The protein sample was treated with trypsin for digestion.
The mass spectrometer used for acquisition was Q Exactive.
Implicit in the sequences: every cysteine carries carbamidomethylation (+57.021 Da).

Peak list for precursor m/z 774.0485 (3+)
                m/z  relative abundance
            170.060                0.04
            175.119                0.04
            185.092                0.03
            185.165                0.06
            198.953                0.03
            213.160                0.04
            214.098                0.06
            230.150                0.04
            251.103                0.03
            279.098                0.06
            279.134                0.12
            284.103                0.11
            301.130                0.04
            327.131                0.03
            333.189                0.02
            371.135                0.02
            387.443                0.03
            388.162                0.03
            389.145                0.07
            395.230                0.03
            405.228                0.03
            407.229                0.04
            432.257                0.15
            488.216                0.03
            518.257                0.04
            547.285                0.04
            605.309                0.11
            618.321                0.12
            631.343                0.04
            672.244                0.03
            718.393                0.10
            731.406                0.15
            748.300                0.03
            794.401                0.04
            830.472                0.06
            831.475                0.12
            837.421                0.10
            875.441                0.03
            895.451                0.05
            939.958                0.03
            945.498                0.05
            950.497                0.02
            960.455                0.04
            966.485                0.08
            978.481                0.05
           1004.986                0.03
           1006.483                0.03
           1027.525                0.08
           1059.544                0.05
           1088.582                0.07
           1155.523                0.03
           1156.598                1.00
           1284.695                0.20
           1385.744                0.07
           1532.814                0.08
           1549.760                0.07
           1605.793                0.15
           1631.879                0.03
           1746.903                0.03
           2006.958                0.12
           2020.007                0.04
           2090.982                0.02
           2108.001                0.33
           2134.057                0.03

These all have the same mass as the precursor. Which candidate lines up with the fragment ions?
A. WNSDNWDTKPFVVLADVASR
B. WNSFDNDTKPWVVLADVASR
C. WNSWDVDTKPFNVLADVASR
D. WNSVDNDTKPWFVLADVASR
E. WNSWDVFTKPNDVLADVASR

Choose E, WNSWDVFTKPNDVLADVASR.

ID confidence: very strong, 99%
Fragment ions:
175.12 y1
333.19 y3
432.26 y4
547.29 y5
618.32 y6
731.41 y7
830.47 y8
945.50 y9
1059.54 y10
1156.60 y11
1284.70 y12
1385.74 y13
1532.81 y14
1631.88 y15
1746.90 y16
2020.01 y18
2134.06 y19
301.13 b2
388.16 b3
407.23 y8-NH3++
284.10 b2-NH3
371.14 b3-NH3
672.24 b5-NH3
185.17 internal-VL-CO
213.16 internal-VL
230.15 internal-TK
327.13 internal-PND
389.15 internal-SWD
488.22 internal-SWDV
Probably mixed in: KEELLEGVEIGGVATYLGDAQK/3 at m/z 773.74, with y5 518.26, y6 631.34, y7 794.40, y8 895.45, y9 966.49